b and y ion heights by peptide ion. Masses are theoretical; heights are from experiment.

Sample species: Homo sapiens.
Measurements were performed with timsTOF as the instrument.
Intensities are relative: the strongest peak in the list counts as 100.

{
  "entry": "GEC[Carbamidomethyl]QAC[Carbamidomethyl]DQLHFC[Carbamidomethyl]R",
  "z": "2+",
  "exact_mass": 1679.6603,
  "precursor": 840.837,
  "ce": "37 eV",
  "peaks": [[335.1496, 65, "y2"], [347.1020, 44, "b3"], [475.1606, 64, "b4"], [546.1977, 49, "b5"], [619.2769, 100, "y4"], [706.2283, 30, "b6"], [732.3610, 47, "y5"], [821.2552, 85, "b7"], [860.4196, 33, "y6"], [949.3138, 22, "b8"], [1062.3979, 38, "b9"], [1135.4772, 68, "y8"], [1206.5143, 75, "y9"]]
}

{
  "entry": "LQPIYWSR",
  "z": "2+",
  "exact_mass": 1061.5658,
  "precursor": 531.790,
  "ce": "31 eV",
  "peaks": [[242.1499, 27, "b2"], [262.1510, 12, "y2"], [448.2303, 36, "y3"], [611.2936, 36, "y4"], [724.3777, 22, "y5"], [801.4294, 16, "b6"], [821.4304, 100, "y6"], [949.4890, 16, "y7"]]
}

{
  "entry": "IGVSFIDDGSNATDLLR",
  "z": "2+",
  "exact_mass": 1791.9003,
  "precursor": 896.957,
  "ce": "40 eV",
  "peaks": [[270.1812, 84, "b3"], [288.2030, 67, "y2"], [401.2871, 91, "y3"], [504.2816, 100, "b5"], [617.3617, 39, "y5"], [617.3657, 38, "b6"], [688.3988, 49, "y6"], [732.3926, 62, "b7"], [802.4418, 76, "y7"], [847.4196, 26, "b8"], [889.4738, 52, "y8"], [904.4411, 20, "b9"], [946.4952, 27, "y9"], [991.4731, 24, "b10"], [1061.5222, 60, "y10"], [1176.5491, 72, "y11"], [1176.5531, 85, "b12"], [1289.6332, 56, "y12"], [1392.6278, 28, "b14"], [1436.7017, 38, "y13"], [1523.7336, 23, "y14"]]
}

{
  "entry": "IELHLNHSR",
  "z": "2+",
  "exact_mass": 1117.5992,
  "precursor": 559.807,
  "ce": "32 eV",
  "peaks": [[243.1339, 25, "b2"], [262.1510, 33, "y2"], [399.2099, 69, "y3"], [493.2769, 71, "b4"], [513.2528, 49, "y4"], [606.3610, 19, "b5"], [626.3369, 100, "y5"], [720.4039, 49, "b6"], [763.3958, 79, "y6"], [857.4628, 21, "b7"], [876.4799, 60, "y7"], [944.4948, 15, "b8"], [1005.5225, 22, "y8"]]
}

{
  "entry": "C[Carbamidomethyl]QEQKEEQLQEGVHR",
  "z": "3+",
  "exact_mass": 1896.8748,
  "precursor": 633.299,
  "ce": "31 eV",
  "peaks": [[289.0965, 42, "b2"], [312.1779, 34, "y2"], [411.2463, 31, "y3"], [418.1391, 37, "b3"], [466.6925, 36, "b7^2"], [468.2677, 98, "y4"], [530.7219, 91, "b8^2"], [546.1977, 24, "b4"], [548.2807, 70, "y9^2"], [587.2639, 32, "b9^2"], [597.3104, 100, "y5"], [651.2932, 47, "b10^2"], [674.2927, 11, "b5"], [676.8495, 67, "y11^2"], [715.8145, 46, "b11^2"], [725.3689, 79, "y6"], [740.8788, 34, "y12^2"], [803.3352, 39, "b6"], [805.4001, 48, "y13^2"], [838.4530, 15, "y7"], [862.3889, 52, "b14^2"], [932.3778, 34, "b7"], [966.5115, 38, "y8"], [1060.4364, 15, "b8"], [1095.5542, 17, "y9"], [1173.5205, 20, "b9"], [1352.6917, 26, "y11"]]
}

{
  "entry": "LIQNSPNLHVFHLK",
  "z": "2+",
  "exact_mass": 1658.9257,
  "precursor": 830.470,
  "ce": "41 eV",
  "peaks": [[355.2340, 34, "b3"], [397.2558, 29, "y3"], [469.2769, 99, "b4"], [544.3242, 100, "y4"], [556.3090, 56, "b5"], [643.3926, 22, "y5"], [653.3617, 69, "b6"], [780.4515, 69, "y6"], [893.5356, 72, "y7"], [1007.5785, 79, "y8"], [1017.5476, 59, "b9"], [1104.6312, 39, "y9"], [1116.6160, 58, "b10"], [1191.6633, 67, "y10"], [1263.6844, 27, "b11"], [1305.7062, 36, "y11"], [1400.7433, 15, "b12"]]
}

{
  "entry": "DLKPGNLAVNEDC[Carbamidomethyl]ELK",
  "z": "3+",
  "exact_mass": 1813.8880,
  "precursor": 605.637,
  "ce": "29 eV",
  "peaks": [[454.2660, 71, "b4"], [511.7851, 63, "b10^2"], [539.2477, 32, "y9^2"], [549.2701, 35, "y4"], [595.7897, 100, "y10^2"], [625.3304, 27, "b6"], [664.2971, 66, "y5"], [729.8483, 45, "y13^2"], [738.4145, 47, "b7"], [778.3565, 71, "b14^2"], [793.3397, 69, "y6"], [809.4516, 53, "b8"], [907.3826, 34, "y7"], [908.5200, 35, "b9"], [1006.4510, 22, "y8"], [1077.4882, 55, "y9"]]
}

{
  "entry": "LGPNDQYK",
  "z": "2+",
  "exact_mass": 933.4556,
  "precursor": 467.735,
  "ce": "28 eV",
  "peaks": [[310.1761, 21, "y2"], [382.2085, 26, "b4"], [438.2347, 12, "y3"], [497.2354, 10, "b5"], [553.2617, 18, "y4"], [625.2940, 18, "b6"], [667.3046, 94, "y5"], [764.3574, 24, "y6"], [821.3788, 100, "y7"]]
}

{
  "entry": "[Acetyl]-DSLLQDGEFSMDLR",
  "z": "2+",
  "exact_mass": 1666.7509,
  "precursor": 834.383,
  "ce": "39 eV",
  "peaks": [[245.0768, 29, "b2"], [288.2030, 44, "y2"], [358.1609, 100, "b3"], [403.2299, 13, "y3"], [471.2449, 56, "b4"], [534.2704, 8, "y4"], [599.3035, 11, "b5"], [621.3025, 34, "y5"], [714.3304, 21, "b6"], [768.3709, 28, "y6"], [771.3519, 15, "b7"], [897.4135, 30, "y7"], [900.3945, 17, "b8"], [954.4349, 41, "y8"], [1047.4629, 5, "b9"], [1069.4619, 51, "y9"], [1134.4950, 11, "b10"], [1197.5205, 88, "y10"], [1265.5354, 4, "b11"], [1310.6045, 30, "y11"], [1380.5624, 6, "b12"], [1423.6886, 11, "y12"]]
}

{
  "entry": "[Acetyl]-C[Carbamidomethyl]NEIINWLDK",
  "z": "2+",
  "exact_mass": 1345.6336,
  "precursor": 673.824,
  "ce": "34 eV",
  "peaks": [[262.1397, 33, "y2"], [317.0914, 24, "b2"], [375.2238, 45, "y3"], [446.1340, 100, "b3"], [559.2181, 59, "b4"], [561.3031, 46, "y4"], [672.3021, 15, "b5"], [675.3461, 48, "y5"], [786.3451, 24, "b6"], [788.4301, 97, "y6"], [901.5142, 75, "y7"], [972.4244, 15, "b7"], [1030.5568, 23, "y8"], [1144.5997, 20, "y9"]]
}

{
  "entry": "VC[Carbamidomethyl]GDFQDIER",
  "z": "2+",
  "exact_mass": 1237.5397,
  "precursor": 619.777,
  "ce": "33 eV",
  "peaks": [[260.1064, 29, "b2"], [304.1616, 30, "y2"], [417.2456, 18, "y3"], [432.1548, 37, "b4"], [532.2725, 56, "y4"], [579.2231, 39, "b5"], [660.3311, 90, "y5"], [707.2817, 36, "b6"], [807.3995, 49, "y6"], [822.3087, 28, "b7"], [922.4265, 19, "y7"], [979.4479, 100, "y8"], [1139.4786, 9, "y9"]]
}

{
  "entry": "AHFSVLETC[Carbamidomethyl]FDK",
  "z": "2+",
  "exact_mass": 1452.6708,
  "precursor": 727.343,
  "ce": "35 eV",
  "peaks": [[209.1033, 62, "b2"], [262.1397, 53, "y2"], [356.1717, 100, "b3"], [409.2082, 50, "y3"], [443.2037, 37, "b4"], [542.2722, 41, "b5"], [569.2388, 46, "y4"], [655.3562, 60, "b6"], [670.2865, 45, "y5"], [784.3988, 40, "b7"], [799.3291, 50, "y6"], [885.4465, 20, "b8"], [912.4131, 38, "y7"], [1011.4816, 58, "y8"], [1045.4772, 52, "b9"], [1098.5135, 47, "y9"], [1245.5820, 42, "y10"], [1307.5725, 35, "b11"]]
}